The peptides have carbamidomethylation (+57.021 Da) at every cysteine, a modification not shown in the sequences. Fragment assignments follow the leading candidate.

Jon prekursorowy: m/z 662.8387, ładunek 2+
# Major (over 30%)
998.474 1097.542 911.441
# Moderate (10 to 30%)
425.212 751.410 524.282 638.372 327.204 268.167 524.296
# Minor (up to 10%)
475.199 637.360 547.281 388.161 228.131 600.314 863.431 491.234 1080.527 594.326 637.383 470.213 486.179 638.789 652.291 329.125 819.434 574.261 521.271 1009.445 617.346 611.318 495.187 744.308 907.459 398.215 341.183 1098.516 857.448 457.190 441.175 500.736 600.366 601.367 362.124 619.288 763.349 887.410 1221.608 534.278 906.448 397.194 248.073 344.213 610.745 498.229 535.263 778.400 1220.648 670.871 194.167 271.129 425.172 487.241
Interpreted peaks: 228.131 b2; 327.204 b3; 425.212 y3; 475.199 int(SCNL); 524.282 y4; 574.261 b5; 637.360 y5; 751.410 y6; 911.441 y7; 998.474 y8; 1080.527 y9-17; 1097.542 y9
Candidates, best first:
* NLVSCNLVYSR | 99%
Formula: C56H93N17O18S
Mass error: +1.8 ppm
Taxon: Schizosaccharomyces pombe
Precursor neutral mass: 1323.663 Da

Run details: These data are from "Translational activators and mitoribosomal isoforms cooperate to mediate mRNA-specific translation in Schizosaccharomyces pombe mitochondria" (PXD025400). Biological source: Schizosaccharomyces pombe 927. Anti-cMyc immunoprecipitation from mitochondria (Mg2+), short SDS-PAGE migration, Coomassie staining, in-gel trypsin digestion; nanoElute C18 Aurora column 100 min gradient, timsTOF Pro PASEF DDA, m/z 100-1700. Experimental condition: material: mitochondria; extract: anti-cMyc immunoprecipitate. Enzyme used for proteolysis: trypsin. For these measurements the instrument was timsTOF Pro.